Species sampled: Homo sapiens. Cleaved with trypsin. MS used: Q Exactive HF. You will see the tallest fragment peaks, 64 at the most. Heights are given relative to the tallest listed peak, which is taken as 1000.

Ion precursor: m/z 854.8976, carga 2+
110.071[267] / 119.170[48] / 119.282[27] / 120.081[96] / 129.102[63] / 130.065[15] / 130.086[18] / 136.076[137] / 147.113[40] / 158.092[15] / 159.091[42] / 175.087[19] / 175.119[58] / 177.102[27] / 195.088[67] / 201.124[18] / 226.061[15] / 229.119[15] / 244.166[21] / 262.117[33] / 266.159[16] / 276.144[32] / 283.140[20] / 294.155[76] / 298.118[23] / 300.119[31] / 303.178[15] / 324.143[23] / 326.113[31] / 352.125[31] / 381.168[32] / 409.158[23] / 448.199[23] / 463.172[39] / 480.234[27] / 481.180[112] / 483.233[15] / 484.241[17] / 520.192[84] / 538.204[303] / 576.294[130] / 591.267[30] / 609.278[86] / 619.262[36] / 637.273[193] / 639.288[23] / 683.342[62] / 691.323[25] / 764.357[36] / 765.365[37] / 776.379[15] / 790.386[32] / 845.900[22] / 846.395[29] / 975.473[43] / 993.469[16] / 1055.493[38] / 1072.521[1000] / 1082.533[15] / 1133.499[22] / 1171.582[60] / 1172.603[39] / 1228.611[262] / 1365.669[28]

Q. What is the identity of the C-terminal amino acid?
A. Arginine, symbol R.

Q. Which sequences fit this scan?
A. [+42.0106]-DWHGVPGQVDAAMAGR - 85%

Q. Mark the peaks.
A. immonium H (110.071), y1-NH3 (158.092), immonium W (159.091), y1 (175.119), int. HG (195.088), int. PGQ (283.140), int. HGV (294.155), y3 (303.178), int. WH (324.143), b2-H2O (326.113), int. WHG (381.168), b3-H2O (463.172), int. WHGV (480.234), b3 (481.180), b4-H2O (520.192), b4 (538.204), y6 (576.294), a5 (609.278), b5-H2O (619.262), b5 (637.273), y14++ (683.342), y7 (691.323), y15++ (776.379), y8 (790.386), parent-H2O++ (845.900), parent-H2O++ iso1 (846.395), y10 (975.473), y11-NH3 (1055.493), y11 (1072.521), b10 (1133.499), y12 (1171.582), y13 (1228.611), y14 (1365.669)

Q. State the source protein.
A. Vitronectin (VTN, P04004), residues 338 to 353.